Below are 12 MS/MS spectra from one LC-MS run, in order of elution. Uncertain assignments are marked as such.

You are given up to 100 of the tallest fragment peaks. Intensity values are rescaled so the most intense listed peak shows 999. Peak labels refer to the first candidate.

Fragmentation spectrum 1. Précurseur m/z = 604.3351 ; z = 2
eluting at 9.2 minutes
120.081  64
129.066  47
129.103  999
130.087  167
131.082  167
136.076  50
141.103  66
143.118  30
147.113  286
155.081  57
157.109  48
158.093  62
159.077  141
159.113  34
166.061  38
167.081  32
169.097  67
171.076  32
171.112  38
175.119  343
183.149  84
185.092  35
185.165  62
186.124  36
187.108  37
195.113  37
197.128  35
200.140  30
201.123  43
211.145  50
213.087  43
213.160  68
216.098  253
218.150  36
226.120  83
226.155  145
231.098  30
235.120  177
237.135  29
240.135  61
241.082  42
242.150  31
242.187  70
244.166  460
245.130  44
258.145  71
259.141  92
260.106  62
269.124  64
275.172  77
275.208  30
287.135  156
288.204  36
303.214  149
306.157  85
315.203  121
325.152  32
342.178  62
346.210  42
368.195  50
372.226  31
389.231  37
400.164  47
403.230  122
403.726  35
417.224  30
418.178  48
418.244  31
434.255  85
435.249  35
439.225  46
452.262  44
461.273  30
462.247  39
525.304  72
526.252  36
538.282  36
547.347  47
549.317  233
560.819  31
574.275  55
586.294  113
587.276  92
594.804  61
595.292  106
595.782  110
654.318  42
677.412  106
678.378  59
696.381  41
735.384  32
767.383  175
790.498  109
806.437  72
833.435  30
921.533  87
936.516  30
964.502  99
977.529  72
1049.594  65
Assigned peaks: 147.11 is y1 +K, 244.17 is y2 +P, 315.20 is y3 +A, 452.26 is y4 +H, 549.32 is y5 +P, 677.41 is y6 +K, 790.50 is y7 +L, 921.53 is y8 +M, 461.27 is y8^2+, 1049.59 is y10 +GA, 525.30 is y10^2+, 560.82 is y11^2+ +A, 159.08 is b2 +SA, 216.10 is b3 +G, 287.14 is b4 +A, 418.18 is b5 +M, 964.50 is b10, 129.10 is y1-H2O, 130.09 is y1-NH3, 226.16 is y2-H2O, 434.26 is y4-H2O, 269.12 is b4-H2O, 400.16 is b5-H2O, 131.08 is a2, 259.14 is a4, 936.52 is a10, 260.11 is internal GAM, 306.16 is internal PHA
Shortlist:
- SAGAMLKPHAPK [99%]
Modified residues: none
Explained intensity: 50%

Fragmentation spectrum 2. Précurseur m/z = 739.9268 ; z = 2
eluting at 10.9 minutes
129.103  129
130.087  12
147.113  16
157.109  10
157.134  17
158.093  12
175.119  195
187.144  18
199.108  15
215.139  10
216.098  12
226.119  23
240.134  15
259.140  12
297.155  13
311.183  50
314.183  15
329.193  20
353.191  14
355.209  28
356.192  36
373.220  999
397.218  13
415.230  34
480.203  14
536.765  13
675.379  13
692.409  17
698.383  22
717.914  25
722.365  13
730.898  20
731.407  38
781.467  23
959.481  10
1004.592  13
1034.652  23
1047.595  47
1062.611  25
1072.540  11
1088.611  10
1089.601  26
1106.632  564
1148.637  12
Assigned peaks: 175.12 is y1 +R, 373.22 is y3 +PT, 698.38 is y6 +PLD, 314.18 is b3 +ANK, 415.23 is b4 +T, 781.47 is b7 +PLR, 1106.63 is b10 +PLD, 157.11 is y1-H2O, 259.14 is y2-NH3, 355.21 is y3-H2O, 356.19 is y3-NH3, 1047.60 is y9-NH3, 1148.64 is y10-NH3, 297.16 is b3-NH3, 397.22 is b4-H2O, 1089.60 is b10-NH3, 158.09 is a2, 731.41 is parent-NH3^2+, 199.11 is internal TP, 692.41 is internal PLRPLD
Shortlist:
- ANKTPLRPLDPTR [90%]
Modified residues: none
Explained intensity: 80%

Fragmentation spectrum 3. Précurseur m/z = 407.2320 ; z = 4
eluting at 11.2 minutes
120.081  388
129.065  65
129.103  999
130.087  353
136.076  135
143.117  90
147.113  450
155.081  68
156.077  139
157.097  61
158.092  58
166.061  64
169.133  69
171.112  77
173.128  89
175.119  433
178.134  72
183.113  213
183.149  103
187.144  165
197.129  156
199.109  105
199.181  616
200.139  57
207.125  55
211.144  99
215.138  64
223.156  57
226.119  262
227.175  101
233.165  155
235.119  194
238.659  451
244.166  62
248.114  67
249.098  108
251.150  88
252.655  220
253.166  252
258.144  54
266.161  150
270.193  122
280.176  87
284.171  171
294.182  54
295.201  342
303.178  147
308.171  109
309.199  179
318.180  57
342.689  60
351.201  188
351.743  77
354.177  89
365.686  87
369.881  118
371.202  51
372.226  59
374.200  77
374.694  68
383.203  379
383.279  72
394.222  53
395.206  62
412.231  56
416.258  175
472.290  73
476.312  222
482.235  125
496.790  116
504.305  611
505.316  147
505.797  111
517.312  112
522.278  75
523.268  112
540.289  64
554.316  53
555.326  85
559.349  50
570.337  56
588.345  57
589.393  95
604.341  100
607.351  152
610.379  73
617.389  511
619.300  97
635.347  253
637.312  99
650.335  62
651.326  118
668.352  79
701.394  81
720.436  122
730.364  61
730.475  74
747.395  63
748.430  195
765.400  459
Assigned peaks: 147.11 is y1 +K, 284.17 is y2 +H, 412.23 is y3 +Q, 540.29 is y4 +Q, 668.35 is y5 +Q, 765.40 is y6 +P, 383.20 is y6^2+, 227.18 is b2 +LI, 730.48 is b6, 244.17 is b6^3+, 129.10 is y1-H2O, 130.09 is y1-NH3, 266.16 is y2-H2O, 394.22 is y3-H2O, 395.21 is y3-NH3, 522.28 is y4-H2O, 523.27 is y4-NH3, 651.33 is y5-NH3, 374.69 is y6-NH3^2+, 199.18 is a2, 354.18 is internal PQQ, 383.28 is internal ILR, 482.24 is internal PQQQ, 504.31 is internal LRPH, 619.30 is internal PQQQH
Shortlist:
- LILRPHMPQQQHK [99%]
Modified residues: none
Explained intensity: 36%

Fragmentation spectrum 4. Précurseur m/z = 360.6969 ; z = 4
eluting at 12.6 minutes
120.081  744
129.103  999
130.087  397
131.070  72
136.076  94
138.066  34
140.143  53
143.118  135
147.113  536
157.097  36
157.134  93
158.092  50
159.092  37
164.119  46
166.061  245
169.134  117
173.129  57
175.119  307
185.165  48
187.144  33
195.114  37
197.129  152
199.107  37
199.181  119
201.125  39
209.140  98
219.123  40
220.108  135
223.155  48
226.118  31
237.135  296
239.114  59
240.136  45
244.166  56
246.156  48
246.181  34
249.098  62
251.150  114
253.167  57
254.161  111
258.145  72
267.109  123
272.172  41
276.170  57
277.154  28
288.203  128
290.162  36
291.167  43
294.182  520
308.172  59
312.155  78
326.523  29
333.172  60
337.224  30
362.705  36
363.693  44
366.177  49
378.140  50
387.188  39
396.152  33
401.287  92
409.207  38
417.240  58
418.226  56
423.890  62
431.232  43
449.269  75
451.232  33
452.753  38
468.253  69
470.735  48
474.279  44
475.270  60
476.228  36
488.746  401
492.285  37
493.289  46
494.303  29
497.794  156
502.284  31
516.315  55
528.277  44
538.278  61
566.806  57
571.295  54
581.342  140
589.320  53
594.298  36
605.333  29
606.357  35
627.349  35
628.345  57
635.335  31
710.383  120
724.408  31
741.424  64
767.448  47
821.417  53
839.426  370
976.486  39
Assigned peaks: 147.11 is y1 +K, 294.18 is y2 +F, 409.21 is y3 +D, 605.33 is y5 +PV, 502.28 is y8^2+ +EIR, 566.81 is y9^2+ +E, 635.34 is y10^2+ +H, 423.89 is y10^3+, 308.17 is b3 +AVH, 418.23 is b7^2+, 129.10 is y1-H2O, 130.09 is y1-NH3, 276.17 is y2-H2O, 277.15 is y2-NH3, 290.16 is b3-H2O, 143.12 is a2, 312.16 is internal PVD, 366.18 is internal VHE, 378.14 is internal HEE-H2O, 396.15 is internal HEE, 528.28 is internal EEIR, 120.08 is immonium F
Shortlist:
- AVHEEIRPVDFK [99%]
Modified residues: none
Explained intensity: 40%

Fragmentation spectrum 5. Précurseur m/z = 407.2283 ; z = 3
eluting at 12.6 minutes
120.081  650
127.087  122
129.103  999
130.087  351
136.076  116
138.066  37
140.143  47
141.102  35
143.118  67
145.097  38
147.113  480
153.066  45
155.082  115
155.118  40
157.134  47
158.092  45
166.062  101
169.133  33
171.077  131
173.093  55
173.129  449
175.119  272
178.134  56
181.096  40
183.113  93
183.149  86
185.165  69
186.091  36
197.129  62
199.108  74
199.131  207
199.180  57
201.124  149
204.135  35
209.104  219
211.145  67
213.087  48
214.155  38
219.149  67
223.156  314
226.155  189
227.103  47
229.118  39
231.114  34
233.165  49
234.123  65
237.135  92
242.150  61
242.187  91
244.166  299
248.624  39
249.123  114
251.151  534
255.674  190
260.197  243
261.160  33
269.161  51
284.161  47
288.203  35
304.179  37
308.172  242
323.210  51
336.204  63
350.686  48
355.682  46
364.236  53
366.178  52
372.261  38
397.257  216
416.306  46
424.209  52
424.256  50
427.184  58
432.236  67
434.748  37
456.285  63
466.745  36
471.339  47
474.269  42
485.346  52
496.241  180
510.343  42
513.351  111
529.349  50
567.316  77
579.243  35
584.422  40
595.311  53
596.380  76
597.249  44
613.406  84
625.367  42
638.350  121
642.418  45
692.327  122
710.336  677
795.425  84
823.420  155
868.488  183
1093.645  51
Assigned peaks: 147.11 is y1 +K, 397.26 is y3 +LH, 199.13 is y3^2+, 510.34 is y4 +L, 255.67 is y4^2+, 249.12 is b2 +TF, 710.34 is b6, 823.42 is b7 +L, 129.10 is y1-H2O, 130.09 is y1-NH3, 231.11 is b2-H2O, 692.33 is b6-H2O, 795.43 is a7, 364.24 is internal LLH, 120.08 is immonium F
Shortlist:
- TFSRMSLLHK [60%]
- TFSRMSLHLK [5%]
The peaks leave doubt about the order of one residue pair.

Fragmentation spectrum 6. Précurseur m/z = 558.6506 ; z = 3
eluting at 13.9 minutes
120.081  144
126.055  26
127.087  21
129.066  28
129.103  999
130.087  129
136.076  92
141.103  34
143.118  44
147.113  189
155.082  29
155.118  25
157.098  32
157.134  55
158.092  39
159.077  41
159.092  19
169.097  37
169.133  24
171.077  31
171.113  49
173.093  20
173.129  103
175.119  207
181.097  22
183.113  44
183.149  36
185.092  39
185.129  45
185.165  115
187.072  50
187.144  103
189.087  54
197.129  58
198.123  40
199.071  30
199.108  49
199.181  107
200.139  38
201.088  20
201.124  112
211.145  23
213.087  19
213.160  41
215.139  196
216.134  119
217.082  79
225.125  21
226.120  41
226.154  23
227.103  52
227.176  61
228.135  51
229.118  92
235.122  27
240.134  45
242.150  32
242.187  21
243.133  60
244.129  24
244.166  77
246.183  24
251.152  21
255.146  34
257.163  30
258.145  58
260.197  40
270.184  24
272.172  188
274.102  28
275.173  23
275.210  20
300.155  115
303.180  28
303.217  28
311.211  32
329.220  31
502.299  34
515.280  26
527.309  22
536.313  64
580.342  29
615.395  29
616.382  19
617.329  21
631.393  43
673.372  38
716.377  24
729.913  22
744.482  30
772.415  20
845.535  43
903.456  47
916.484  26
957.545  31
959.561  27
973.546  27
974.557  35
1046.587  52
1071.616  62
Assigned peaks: 147.11 is y1 +K, 275.17 is y2 +Q, 502.30 is y4 +NL, 959.56 is y8, 1046.59 is y9 +S, 580.34 is y10^2+ +L, 673.37 is y12^2+ +DA, 729.91 is y13^2+ +I, 216.13 is b2 +SK, 329.22 is b3 +I, 515.28 is b5 +DA, 258.15 is b5^2+, 129.10 is y1-H2O, 130.09 is y1-NH3, 257.16 is y2-H2O, 198.12 is b2-H2O, 199.11 is b2-NH3, 311.21 is b3-H2O
Shortlist:
- SKIDALSSEKLNLQK [90%]
Modified residues: none
Explained intensity: 32%

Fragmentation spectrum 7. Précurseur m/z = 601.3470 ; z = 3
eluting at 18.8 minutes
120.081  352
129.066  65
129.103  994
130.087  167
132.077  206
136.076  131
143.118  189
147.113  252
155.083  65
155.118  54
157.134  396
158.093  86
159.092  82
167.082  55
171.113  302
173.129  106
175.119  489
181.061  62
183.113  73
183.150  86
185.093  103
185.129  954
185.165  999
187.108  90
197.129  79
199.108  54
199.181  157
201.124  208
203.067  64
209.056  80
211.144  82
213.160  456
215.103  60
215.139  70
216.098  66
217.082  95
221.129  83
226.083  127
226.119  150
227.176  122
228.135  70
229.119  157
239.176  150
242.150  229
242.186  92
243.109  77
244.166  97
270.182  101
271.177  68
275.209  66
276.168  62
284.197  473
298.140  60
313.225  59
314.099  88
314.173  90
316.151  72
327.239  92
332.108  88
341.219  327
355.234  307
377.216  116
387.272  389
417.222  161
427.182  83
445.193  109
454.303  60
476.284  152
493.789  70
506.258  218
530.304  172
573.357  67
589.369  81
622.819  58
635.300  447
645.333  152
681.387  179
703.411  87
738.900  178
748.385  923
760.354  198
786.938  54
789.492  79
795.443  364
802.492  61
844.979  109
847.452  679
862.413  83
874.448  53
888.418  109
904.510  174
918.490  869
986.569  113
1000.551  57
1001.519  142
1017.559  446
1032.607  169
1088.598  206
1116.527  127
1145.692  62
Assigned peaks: 147.11 is y1 +K, 275.21 is y2 +K, 476.28 is y4 +SN, 589.37 is y5 +L, 789.49 is y7 +SL, 904.51 is y8 +D, 1032.61 is y9 +K, 1145.69 is y10 +I, 681.39 is y12^2+ +SE, 738.90 is y13^2+ +D, 795.44 is y14^2+ +I, 844.98 is y15^2+ +V, 213.16 is b2 +IV, 129.10 is y1-H2O, 130.09 is y1-NH3, 185.17 is a2
Shortlist:
- IVIDSEIKDSLLSNKK [99%]
Modified residues: none
Explained intensity: 24%

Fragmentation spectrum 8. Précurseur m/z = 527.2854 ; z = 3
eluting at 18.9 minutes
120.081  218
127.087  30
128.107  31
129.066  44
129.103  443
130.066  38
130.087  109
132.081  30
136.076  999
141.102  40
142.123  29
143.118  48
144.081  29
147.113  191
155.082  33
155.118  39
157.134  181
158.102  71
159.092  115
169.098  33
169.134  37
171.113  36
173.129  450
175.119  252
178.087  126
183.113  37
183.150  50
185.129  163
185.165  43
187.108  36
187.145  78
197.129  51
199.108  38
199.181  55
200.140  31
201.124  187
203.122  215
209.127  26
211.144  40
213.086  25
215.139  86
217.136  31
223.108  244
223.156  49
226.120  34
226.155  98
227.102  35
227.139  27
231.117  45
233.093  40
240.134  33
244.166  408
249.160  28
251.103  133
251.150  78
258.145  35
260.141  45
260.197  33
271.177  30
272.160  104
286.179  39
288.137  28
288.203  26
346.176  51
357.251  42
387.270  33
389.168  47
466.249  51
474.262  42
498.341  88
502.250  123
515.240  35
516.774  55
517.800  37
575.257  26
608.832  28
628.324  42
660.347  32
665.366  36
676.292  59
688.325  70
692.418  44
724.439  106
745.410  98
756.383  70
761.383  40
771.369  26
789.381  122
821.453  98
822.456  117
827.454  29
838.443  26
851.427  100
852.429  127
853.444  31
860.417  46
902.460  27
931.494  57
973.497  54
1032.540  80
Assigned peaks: 147.11 is y1 +K, 244.17 is y2 +P, 357.25 is y3 +I, 745.41 is y7, 931.49 is y8 +W, 466.25 is y8^2+, 1032.54 is y9 +T, 516.77 is y9^2+, 608.83 is y11^2+ +AI, 251.10 is b2 +YS, 129.10 is y1-H2O, 130.09 is y1-NH3, 226.16 is y2-H2O, 227.14 is y2-NH3, 233.09 is b2-H2O, 346.18 is b3-H2O, 223.11 is a2, 272.16 is internal SIA, 286.18 is internal AIT, 389.17 is internal GGHH, 136.08 is immonium Y, 159.09 is immonium W
Shortlist:
- YSIAITWGGHHIPK [99%]
Modified residues: none
Explained intensity: 40%

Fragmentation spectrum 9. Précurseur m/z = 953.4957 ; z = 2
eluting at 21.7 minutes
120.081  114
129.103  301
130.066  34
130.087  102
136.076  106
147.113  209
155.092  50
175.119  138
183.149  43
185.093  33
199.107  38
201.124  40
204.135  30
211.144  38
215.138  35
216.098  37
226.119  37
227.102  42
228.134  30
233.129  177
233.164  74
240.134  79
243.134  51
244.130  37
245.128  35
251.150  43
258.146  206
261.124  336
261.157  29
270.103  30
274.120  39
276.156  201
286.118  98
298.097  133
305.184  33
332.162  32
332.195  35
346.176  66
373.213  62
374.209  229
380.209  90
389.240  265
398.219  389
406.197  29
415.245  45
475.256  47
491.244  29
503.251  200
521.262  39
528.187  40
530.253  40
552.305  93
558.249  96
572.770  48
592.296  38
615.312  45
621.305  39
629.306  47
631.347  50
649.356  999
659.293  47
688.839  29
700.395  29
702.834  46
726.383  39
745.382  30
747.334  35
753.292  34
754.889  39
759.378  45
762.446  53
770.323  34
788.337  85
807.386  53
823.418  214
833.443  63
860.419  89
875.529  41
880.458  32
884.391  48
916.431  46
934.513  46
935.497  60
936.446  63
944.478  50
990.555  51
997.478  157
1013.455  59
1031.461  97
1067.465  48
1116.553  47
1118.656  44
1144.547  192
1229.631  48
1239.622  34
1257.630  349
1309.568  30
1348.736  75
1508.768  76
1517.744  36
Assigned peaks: 147.11 is y1 +K, 276.16 is y2 +E, 389.24 is y3 +L, 552.31 is y4 +Y, 649.36 is y5 +P, 762.45 is y6 +I, 875.53 is y7 +L, 990.56 is y8 +D, 1118.66 is y9 +K, 1348.74 is y11 +TE, 1508.77 is y12 +C(cam), 754.89 is y12^2+, 823.42 is y13^2+ +H, 261.16 is b2 +FL, 398.22 is b3 +H, 558.25 is b4 +C(cam), 659.29 is b5 +T, 788.34 is b6 +E, 916.43 is b7 +K, 1031.46 is b8 +D, 1144.55 is b9 +L, 572.77 is b9^2+, 1257.63 is b10 +I, 1517.74 is b12 +PY, 759.38 is b12^2+, 129.10 is y1-H2O, 130.09 is y1-NH3, 258.15 is y2-H2O, 631.35 is y5-H2O, 380.21 is b3-H2O, 770.32 is b6-H2O, 1013.46 is b8-H2O, 1239.62 is b10-H2O, 233.16 is a2, 530.25 is a4, 1116.55 is a9, 1229.63 is a10, 944.48 is parent-H2O^2+, 183.15 is internal IP-CO, 211.14 is internal IP, 215.14 is internal LE-CO, 233.13 is internal PY-CO, 243.13 is internal LE, 244.13 is internal KD, 251.15 is internal LH, 261.12 is internal PY, 270.10 is internal HC(cam)-CO, 298.10 is internal HC(cam), 374.21 is internal IPY, 406.20 is internal YLE, 503.25 is internal PYLE, 528.19 is internal HC(cam)TE, 120.08 is immonium F, 136.08 is immonium Y
Shortlist:
- FLHC(cam)TEKDLIPYLEK [99%]
Modified residues: carbamidomethylation on C4
Explained intensity: 75%

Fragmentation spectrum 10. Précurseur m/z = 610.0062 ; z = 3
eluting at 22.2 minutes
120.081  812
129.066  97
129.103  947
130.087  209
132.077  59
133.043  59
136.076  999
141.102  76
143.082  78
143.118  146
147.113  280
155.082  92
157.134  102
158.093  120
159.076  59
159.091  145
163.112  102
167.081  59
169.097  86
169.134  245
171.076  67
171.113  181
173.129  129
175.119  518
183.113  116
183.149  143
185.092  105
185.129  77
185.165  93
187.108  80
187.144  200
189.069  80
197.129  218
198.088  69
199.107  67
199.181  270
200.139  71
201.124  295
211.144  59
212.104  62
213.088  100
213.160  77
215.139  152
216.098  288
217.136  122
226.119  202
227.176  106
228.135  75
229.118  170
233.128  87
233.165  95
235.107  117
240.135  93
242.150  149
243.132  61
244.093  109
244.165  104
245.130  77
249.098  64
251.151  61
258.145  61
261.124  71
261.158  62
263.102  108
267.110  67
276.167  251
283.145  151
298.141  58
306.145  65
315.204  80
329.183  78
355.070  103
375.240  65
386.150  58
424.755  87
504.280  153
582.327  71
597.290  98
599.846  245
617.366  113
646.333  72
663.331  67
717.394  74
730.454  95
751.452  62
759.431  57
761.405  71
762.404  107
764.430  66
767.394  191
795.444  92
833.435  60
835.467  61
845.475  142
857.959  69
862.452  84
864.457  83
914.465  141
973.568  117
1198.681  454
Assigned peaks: 175.12 is y1 +R, 375.24 is y3 +TV, 504.28 is y4 +E, 617.37 is y5 +L, 730.45 is y6 +L, 845.48 is y7 +D, 973.57 is y8 +K, 1198.68 is y10 +PQ, 599.85 is y10^2+, 857.96 is y15^2+, 171.11 is b2 +LG, 158.09 is y1-NH3, 143.12 is a2
Shortlist:
- LGMSQIPQKDLLETVR [98%]
Modified residues: none
Explained intensity: 17%
Looks chimeric with: AAYFGIYDTAK, 2+, precursor 610.31. Ions: 143.08 is b2, 147.11 is y1, 306.15 is b3, 597.29 is y5, 767.39 is y7, 914.47 is y8

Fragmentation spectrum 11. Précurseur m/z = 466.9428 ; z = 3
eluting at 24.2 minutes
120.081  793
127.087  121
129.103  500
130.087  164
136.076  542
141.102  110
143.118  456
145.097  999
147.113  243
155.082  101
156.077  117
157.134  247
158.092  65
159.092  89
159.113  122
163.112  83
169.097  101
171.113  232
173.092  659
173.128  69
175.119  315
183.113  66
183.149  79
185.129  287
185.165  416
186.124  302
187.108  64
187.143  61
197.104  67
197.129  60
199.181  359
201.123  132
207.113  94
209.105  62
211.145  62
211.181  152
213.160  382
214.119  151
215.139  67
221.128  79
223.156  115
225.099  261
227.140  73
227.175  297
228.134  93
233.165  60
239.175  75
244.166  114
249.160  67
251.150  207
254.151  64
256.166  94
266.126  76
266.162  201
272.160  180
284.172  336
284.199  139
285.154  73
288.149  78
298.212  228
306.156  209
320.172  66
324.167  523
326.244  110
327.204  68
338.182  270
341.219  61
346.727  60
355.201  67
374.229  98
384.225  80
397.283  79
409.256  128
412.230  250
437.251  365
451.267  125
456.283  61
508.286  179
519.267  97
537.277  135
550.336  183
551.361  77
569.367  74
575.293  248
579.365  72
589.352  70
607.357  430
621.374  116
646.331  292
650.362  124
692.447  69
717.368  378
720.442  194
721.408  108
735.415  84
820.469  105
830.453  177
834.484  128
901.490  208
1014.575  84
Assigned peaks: 147.11 is y1 +K, 284.17 is y2 +H, 412.23 is y4 +GA, 575.29 is y5 +Y, 288.15 is y5^2+, 646.33 is y6 +A, 717.37 is y7 +A, 830.45 is y8 +L, 901.49 is y9 +A, 1014.58 is y10 +L, 173.09 is b2 +TA, 272.16 is b3 +V, 569.37 is b6 +LLA, 129.10 is y1-H2O, 130.09 is y1-NH3, 266.16 is y2-H2O, 338.18 is y3-NH3, 155.08 is b2-H2O, 254.15 is b3-H2O, 551.36 is b6-H2O, 145.10 is a2, 244.17 is a3, 256.17 is internal ALA, 266.13 is internal GAH, 284.20 is internal AVL, 298.21 is internal LLA, 326.24 is internal VLL, 327.20 is internal ALAA, 397.28 is internal AVLL, 136.08 is immonium Y
Shortlist:
- TAVLLALAAYGAHK [99%]
Modified residues: none
Explained intensity: 39%

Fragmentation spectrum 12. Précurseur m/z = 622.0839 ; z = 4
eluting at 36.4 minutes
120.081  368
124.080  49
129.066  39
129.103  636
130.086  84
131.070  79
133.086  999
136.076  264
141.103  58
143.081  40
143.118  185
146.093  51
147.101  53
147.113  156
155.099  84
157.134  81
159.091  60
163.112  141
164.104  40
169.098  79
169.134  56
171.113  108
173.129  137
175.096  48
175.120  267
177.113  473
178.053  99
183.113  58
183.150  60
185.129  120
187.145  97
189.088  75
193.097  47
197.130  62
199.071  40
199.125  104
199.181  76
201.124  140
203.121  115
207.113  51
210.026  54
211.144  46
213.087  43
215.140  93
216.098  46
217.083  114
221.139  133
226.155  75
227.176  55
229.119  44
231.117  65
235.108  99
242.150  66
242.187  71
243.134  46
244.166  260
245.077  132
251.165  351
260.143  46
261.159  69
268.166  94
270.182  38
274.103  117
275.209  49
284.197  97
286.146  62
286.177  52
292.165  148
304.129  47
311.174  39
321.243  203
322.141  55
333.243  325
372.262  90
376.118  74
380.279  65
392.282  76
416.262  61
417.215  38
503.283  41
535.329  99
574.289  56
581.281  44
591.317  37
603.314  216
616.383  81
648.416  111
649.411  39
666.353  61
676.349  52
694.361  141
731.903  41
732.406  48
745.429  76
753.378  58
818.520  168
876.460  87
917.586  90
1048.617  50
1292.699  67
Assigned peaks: 147.11 is y1 +K, 244.17 is y2 +P, 372.26 is y3 +K, 535.33 is y4 +Y, 268.17 is y4^2+, 648.42 is y5 +I, 818.52 is y7 +GI, 917.59 is y8 +V, 1048.62 is y9 +M, 1292.70 is y11 +DE, 731.90 is y13^2+ +GI, 260.14 is b2 +MK, 581.28 is b5 +GYT, 694.36 is b6 +L, 129.10 is y1-H2O, 130.09 is y1-NH3, 226.16 is y2-H2O, 676.35 is b6-H2O, 876.46 is b8-H2O, 136.08 is immonium Y, 732.41 is y13^2+ 13C
Shortlist:
- MKGYTLLSEGIDEMVGIIYKPK [99%]
Modified residues: none
Explained intensity: 24%

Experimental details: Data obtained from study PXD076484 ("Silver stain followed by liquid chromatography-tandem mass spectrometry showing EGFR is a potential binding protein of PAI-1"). The biological source of the sample is Homo sapiens. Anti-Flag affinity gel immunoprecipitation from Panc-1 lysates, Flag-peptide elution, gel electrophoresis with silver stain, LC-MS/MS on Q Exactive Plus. Experimental condition: strain: Panc-1; material: pancreatic ductal adenocarcinoma cells; treatment: pull-down with bait Flag-PAI-1; extract: anti-Flag immunoprecipitate. The digest was prepared with trypsin. Precursors were fragmented using HCD; instrument: Q Exactive Plus.